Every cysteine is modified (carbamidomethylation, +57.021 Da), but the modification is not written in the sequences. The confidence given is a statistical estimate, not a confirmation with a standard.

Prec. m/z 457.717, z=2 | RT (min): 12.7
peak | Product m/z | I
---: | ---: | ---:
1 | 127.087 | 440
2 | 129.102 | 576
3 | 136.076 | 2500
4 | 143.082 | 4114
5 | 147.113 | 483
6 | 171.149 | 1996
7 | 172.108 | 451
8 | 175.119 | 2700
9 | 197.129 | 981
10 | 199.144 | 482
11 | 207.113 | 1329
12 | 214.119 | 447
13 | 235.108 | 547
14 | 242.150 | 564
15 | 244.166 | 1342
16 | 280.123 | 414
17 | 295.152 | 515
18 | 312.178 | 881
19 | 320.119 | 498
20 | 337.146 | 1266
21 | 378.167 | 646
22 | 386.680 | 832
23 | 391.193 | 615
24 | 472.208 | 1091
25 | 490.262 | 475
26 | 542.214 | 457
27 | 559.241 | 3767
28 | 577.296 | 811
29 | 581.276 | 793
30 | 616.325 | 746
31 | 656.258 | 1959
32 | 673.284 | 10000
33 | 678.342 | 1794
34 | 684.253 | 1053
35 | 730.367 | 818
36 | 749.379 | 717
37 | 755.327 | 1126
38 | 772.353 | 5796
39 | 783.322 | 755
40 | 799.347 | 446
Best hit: [Carbamyl]-VVNSCHR
ID confidence: very high, 99%
Calculated mass: 913.4188 Da; Species: Homo sapiens; Precursor neutral mass: 913.419 Da; Order not shown by the fragments: none
Peaks accounted for:
- 143.08: b1
- 175.12: y1
- 214.12: internal VN
- 242.15: b2
- 280.12: y4^2
- 295.15: y2-NH3
- 312.18: y2
- 337.15: y5^2
- 378.17: y6-NH3^2
- 386.68: y6^2
- 472.21: y3
- 542.21: y4-NH3
- 559.24: y4
- 656.26: y5-NH3
- 673.28: y5
- 755.33: y6-NH3
- 772.35: y6

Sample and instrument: Sample origin: Homo sapiens. Conditions of this sample: clinical group: histologically normal; time: adult; material: monocytes; extract: basic reversed-phase peptide fractionation; method: basic reversed-phase fractionation, LTQ Orbitrap Elite; fraction: 11. Digestion protease: trypsin. Fragmentation used: HCD.